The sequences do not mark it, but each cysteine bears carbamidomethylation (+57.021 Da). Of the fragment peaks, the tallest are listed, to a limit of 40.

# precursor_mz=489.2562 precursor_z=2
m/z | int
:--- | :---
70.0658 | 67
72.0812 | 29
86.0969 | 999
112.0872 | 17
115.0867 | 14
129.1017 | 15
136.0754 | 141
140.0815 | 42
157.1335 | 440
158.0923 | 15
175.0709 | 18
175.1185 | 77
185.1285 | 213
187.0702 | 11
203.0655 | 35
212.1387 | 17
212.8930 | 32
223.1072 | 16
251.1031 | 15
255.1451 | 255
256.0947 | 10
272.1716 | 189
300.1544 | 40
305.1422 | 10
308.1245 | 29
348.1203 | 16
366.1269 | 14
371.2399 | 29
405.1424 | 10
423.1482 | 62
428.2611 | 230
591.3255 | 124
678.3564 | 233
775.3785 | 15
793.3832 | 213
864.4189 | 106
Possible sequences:
1) LADSYGVPR - 0.99
Calculated monoisotopic mass: 976.4978 Da
Precursor mass error: +0.1 ppm
Matched intensity: 96%
Bonds covered: 8 of 8
Ion assignments:
- 70.0658: imm P
- 72.0812: imm V
- 86.0969: imm L/I
- 112.0872: imm R-NH3
- 136.0754: imm Y
- 157.1335: a2
- 158.0923: y1-NH3
- 175.0709: DS-CO internal
- 175.1185: y1
- 185.1285: b2
- 187.0702: AD internal
- 203.0655: DS internal
- 223.1072: SY-CO internal
- 251.1031: SY internal
- 255.1451: y2-NH3
- 272.1716: y2
- 300.1544: b3
- 308.1245: SYG internal
- 348.1203: DSY-H2O internal
- 366.1269: DSY internal
- 371.2399: y3
- 423.1482: DSYG internal
- 428.2611: y4
- 591.3255: y5
- 678.3564: y6
- 775.3785: y7-H2O
- 793.3832: y7
- 864.4189: y8

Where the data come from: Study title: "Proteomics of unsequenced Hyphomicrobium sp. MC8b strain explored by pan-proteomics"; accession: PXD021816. Sample source (organism): Hyphomicrobium sp. MC8b. Digestion of the proteins employed trypsin. Instrument of acquisition: Q Exactive HF.